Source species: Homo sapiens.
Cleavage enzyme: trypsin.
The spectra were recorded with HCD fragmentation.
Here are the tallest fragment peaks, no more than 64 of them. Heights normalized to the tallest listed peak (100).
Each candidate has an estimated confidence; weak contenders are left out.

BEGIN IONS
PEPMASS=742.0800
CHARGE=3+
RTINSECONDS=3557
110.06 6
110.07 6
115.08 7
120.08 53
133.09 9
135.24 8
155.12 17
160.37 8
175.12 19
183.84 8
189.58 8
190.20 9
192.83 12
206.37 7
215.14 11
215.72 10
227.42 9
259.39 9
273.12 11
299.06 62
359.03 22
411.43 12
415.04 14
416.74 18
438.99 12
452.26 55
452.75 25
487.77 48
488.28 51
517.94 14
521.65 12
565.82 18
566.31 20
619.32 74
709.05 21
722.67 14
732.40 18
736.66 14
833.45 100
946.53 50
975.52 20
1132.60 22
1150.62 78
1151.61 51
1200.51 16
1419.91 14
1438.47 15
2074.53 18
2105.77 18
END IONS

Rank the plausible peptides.
(ac)-LLGIHEQAAVGFLTLMEALR (good, 90%)

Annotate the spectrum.
immonium H 110.07; immonium F 120.08; y1 175.12; internal LT 215.14; b8++ 452.75; y4 488.28; b11++ 566.31; y5 619.32; y6 732.40; b7 833.45; y8 946.53; b9 975.52; y10-H2O 1132.60; y10 1150.62

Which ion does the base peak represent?
The peak at m/z 833.45 comes from b7, that is, the first 7 residues (LLGIHEQ), charge 1+.

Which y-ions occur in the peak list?
y1, y4, y5, y6, y8 and y10.

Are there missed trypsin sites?
No, none.

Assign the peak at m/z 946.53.
m/z 946.53 is due to y8, that is, the last 8 residues (LTLMEALR), charge 1+.